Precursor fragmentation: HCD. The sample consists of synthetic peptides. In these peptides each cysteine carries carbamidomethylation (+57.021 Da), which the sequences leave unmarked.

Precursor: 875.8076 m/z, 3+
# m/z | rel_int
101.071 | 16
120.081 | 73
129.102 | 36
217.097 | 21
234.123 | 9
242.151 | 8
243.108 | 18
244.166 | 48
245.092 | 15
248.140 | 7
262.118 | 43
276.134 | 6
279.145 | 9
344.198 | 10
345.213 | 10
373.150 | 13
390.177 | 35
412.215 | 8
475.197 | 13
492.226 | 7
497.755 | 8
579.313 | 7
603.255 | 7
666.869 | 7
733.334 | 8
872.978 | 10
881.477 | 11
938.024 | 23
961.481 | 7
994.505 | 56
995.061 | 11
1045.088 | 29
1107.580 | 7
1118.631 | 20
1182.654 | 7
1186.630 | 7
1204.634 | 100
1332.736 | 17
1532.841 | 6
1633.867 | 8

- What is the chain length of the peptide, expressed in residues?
  23 residues.

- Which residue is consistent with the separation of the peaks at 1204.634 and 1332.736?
  The residue matching the gap of 128.102 is lysine (K), residue mass 128.095.

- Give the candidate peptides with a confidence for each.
  FNQFTIIQTSLKPLPGNFSFTPK (99%)

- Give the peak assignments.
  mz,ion
101.071,immonium Q
120.081,immonium F
129.102,y1-H2O
234.123,a2
242.151,internal IQ
243.108,internal NQ
244.166,y2
245.092,b2-NH3
248.140,internal QF-CO
262.118,b2
276.134,internal QF
345.213,y3
373.150,b3-NH3
390.177,b3
497.755,y9^2+
579.313,y5
666.869,y12^2+
872.978,y16-NH3^2+
881.477,y16^2+
938.024,y17^2+
994.505,y9
1045.088,y19^2+
1107.580,y10
1118.631,y20^2+
1182.654,y21^2+
1186.630,y11-H2O
1204.634,y11
1332.736,y12
1532.841,y14

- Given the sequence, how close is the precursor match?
  The m/z calculates to 875.8074, so the error is +0.3 ppm.

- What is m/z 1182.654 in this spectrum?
  The annotation at m/z 1182.654 is y21^2+, which stands for the last 21 residues (QFTIIQTSLKPLPGNFSFTPK), charge 2+.

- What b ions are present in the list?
  b2 and b3.

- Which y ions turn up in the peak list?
  y2, y3, y5, y9, y10, y11, y12, y14, y16, y17, y19, y20 and y21.